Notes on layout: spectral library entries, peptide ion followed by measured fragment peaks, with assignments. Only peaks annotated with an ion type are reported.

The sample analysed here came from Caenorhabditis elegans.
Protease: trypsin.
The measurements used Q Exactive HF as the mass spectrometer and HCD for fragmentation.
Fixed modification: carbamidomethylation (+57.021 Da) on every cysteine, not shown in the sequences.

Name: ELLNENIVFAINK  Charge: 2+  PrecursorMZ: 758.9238
> 120.080(12) "imm(F)"
> 129.102(50) "y1-H2O"
> 130.087(44) "y1-NH3"
> 147.113(66) "y1"
> 215.138(100) "a2"
> 225.124(12) "b2-H2O"
> 228.135(18) "LN internal"
> 243.134(40) "b2"
> 244.092(16) "NE internal"
> 261.156(39) "y2"
> 374.241(21) "y3"
> 445.273(39) "y4"
> 592.340(17) "y5"
> 691.412(41) "y6"
> 918.533(17) "y8"
Conf.: 99%

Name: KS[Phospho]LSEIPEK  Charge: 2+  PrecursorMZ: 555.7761
> 84.081(100) "imm(K-NH3)"
> 86.097(13) "imm(L/I)"
> 101.107(8) "a1"
> 129.102(97) "y1-H2O"
> 130.086(16) "y1-NH3"
> 147.113(29) "y1"
> 198.124(13) "b2-H3PO4"
> 199.108(4) "PE-CO internal"
> 227.102(15) "PE internal"
> 258.145(5) "y2-H2O"
> 276.155(3) "y2"
> 373.208(70) "y3"
> 486.292(11) "y4"
> 506.787(54) "p-H3PO4++"
> 527.283(10) "b5-H3PO4"
> 640.366(18) "b6-H3PO4"
> 702.370(4) "y6"
> 815.449(4) "y7"
> 866.462(5) "b8-H3PO4"
> 884.477(27) "y8-H3PO4"
Conf.: 99%